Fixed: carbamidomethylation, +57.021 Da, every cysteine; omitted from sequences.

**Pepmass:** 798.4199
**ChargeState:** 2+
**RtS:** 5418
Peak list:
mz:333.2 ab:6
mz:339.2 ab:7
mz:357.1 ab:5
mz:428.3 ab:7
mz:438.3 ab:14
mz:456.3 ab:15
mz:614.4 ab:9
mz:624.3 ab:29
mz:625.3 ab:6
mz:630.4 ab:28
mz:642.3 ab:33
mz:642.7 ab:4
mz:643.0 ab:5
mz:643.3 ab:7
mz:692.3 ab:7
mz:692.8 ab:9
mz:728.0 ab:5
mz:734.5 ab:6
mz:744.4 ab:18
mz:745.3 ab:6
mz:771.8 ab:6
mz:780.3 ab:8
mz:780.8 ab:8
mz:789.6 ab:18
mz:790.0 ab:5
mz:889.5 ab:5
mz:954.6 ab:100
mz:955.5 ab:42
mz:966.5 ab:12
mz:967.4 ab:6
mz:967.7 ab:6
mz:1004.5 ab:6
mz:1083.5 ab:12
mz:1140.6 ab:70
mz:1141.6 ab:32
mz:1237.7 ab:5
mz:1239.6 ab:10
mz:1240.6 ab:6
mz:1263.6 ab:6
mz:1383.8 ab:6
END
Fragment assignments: y2 at 333.2 | y5 at 630.4 | y6 at 744.4 | y8 at 954.6 | y9 at 1083.5 | y10 at 1140.6 | y11 at 1239.6 | y13 at 1383.8 | y13++ at 692.8 | b5 at 456.3 | b7 at 642.3 | b10 at 966.5 | b13 at 1263.6 | b4-H2O at 339.2 | b5-H2O at 438.3 | b7-H2O at 624.3 | a5 at 428.3 | a7 at 614.4 | p-H2O++ at 789.6 | b7-H2O isotope at 625.3 | y6 isotope at 745.3 | y8 isotope at 955.5 | b10 isotope at 967.4 | y10 isotope at 1141.6 | y11 isotope at 1240.6
Proposed sequence: VLGSVGEPINPEAWK - 99%
Modified residues: none
Elemental formula: C73H114N18O22
Intensity explained: 85%
Source protein: Acetyl-coenzyme A synthetase (AB1Y20_011874, A0AB34IKA5)
Location: 380-394
Measured neutral mass: 1594.825 Da
Residues whose order the peaks leave open: V1-L2, G3-S4, P8-I9, P11-A13, W14-K15

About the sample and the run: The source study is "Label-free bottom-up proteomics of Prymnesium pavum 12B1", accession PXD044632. Sample from Prymnesium parvum. Peptides were generated by digestion with trypsin. The spectra come from Orbitrap Fusion, and fragmentation was by CID. Fragment m/z values are accurate only to about 0.5.